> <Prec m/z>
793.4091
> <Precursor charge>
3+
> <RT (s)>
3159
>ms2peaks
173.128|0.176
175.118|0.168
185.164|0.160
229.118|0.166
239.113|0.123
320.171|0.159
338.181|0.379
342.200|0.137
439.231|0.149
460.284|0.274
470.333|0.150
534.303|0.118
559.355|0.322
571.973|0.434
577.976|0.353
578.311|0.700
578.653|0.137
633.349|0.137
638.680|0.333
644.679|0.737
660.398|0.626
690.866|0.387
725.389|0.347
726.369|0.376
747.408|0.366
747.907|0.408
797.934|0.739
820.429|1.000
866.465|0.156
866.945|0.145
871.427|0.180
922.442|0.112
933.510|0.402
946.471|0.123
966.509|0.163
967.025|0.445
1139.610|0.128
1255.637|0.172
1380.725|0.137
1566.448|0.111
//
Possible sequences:
* (+43.01)-C(+57.02)DKSLHTLFGDKLC(+57.02)TVATLR 90%
Theoretical neutral mass: 2377.1882 Da
From protein: Albumin (ALB, P02768)
Location: 86-105
Stretches of unproven order: C1-K3, S4-L5, F9-K12, A17-L19
Assignments: y_1 = 175.118, int. HT = 239.113, int. SLH-H2O = 320.171, int. SLH = 338.181, int. SLHT = 439.231, y_4 = 460.284, y_5 = 559.355, y_17 3+ = 644.679, y_6 = 660.398, y_12 2+ = 690.866, y_13 2+ = 747.408, y_13 2+ M+1 = 747.907, y_14 2+ = 797.934, y_7 = 820.429, y_15 2+ = 866.465, y_8 = 933.510, y_17 2+ = 966.509, y_12 = 1380.725

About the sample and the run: The sample was obtained from Homo sapiens. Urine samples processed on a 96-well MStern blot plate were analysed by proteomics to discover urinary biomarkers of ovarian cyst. The sample: material: urine; method: MStern blot, Q Exactive, 75 min gradient, DDA. Ion dissociation was performed by HCD.